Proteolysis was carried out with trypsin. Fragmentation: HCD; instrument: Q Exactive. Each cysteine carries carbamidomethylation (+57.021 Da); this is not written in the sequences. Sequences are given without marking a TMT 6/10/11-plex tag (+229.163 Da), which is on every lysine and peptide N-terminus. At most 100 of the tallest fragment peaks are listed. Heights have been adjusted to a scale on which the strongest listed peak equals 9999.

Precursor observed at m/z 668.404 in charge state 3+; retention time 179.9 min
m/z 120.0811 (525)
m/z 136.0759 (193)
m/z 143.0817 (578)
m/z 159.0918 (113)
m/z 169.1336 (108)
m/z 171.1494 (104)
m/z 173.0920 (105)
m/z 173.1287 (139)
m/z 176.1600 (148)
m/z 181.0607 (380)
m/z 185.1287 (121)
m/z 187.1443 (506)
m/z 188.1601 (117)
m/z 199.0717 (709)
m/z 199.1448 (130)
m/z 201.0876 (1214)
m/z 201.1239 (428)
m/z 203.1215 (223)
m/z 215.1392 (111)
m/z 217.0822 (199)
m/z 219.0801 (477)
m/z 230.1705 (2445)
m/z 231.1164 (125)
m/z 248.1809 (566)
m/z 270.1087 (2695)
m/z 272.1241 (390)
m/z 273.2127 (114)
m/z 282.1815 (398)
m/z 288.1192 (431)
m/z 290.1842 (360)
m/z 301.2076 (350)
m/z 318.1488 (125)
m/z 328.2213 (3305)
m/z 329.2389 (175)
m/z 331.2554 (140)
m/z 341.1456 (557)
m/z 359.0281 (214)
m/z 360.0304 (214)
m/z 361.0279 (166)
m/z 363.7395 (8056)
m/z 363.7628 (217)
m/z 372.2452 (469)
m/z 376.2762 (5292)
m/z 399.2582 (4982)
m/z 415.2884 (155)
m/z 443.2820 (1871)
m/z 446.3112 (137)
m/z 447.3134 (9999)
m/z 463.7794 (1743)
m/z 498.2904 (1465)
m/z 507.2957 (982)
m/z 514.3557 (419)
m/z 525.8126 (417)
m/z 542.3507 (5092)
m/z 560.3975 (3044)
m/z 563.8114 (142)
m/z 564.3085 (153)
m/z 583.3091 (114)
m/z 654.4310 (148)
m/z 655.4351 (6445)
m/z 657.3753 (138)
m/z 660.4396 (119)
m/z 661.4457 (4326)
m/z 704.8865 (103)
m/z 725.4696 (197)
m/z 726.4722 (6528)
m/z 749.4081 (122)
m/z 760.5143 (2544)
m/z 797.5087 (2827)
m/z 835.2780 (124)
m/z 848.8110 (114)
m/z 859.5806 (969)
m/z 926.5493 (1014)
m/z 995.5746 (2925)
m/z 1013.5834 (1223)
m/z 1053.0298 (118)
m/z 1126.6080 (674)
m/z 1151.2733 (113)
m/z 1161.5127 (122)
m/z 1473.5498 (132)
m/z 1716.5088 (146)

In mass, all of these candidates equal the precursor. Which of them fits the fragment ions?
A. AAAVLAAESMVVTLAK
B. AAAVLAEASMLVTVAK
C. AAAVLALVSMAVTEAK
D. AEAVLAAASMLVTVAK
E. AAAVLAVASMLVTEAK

Answer: A
Number of matched b and y ions: 15 for A, 11 for B, 8 for C, 6 for D and 8 for E.

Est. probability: 99%
Labelled peaks: internal AA (143.0817) | internal VV-CO (171.1494) | internal AE-CO (173.0920) | internal VT-CO (173.1287) | internal LA (185.1287) | internal TL-CO (187.1443) | internal ES-H2O (199.0717) | internal VV (199.1448) | internal AE (201.0876) | internal VT (201.1239) | internal MV-CO (203.1215) | internal TL (215.1392) | internal ES (217.0822) | internal SM (219.0801) | intact tag (230.1705) | internal MV (231.1164) | internal AES-H2O (270.1087) | internal AAE (272.1241) | a1 (273.2127) | internal AES (288.1192) | b1 (301.2076) | internal SMV (318.1488) | b2 (372.2452) | y1 (376.2762) | a3 (415.2884) | b3 (443.2820) | y2 (447.3134) | a4 (514.3557) | b4 (542.3507) | y3 (560.3975) | b5 (655.4351) | y4 (661.4457) | b6 (726.4722) | y5 (760.5143) | b7 (797.5087) | y6 (859.5806) | b8 (926.5493) | b9-H2O (995.5746) | b9 (1013.5834) | b10-H2O (1126.6080)